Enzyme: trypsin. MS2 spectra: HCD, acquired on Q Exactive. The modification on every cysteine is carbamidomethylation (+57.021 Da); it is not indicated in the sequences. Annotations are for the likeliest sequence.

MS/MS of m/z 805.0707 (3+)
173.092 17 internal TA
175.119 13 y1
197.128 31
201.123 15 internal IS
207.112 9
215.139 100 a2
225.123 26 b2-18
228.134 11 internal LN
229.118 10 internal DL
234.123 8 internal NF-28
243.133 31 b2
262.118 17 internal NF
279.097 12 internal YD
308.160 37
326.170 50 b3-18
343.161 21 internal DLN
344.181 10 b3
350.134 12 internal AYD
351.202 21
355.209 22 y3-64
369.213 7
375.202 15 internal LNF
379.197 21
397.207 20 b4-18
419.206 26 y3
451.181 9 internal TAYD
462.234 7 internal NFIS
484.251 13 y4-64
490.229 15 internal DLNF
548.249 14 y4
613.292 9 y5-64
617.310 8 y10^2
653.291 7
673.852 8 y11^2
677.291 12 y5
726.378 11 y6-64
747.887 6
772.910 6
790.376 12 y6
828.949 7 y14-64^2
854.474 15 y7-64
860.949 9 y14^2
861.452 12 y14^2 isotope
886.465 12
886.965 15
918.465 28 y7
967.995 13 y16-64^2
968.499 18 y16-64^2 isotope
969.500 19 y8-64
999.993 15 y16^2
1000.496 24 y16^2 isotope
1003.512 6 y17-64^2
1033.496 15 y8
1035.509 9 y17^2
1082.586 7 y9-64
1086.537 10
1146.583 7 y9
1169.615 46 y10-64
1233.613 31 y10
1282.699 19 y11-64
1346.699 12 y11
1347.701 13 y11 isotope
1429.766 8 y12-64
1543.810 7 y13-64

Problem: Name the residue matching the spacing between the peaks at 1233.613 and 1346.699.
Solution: The gap is 113.086, which matches leucine or isoleucine (L/I), residue mass 113.084.

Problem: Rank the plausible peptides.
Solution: ELTAYDLNFISIDKLEEPM[+15.9949]R (0.99)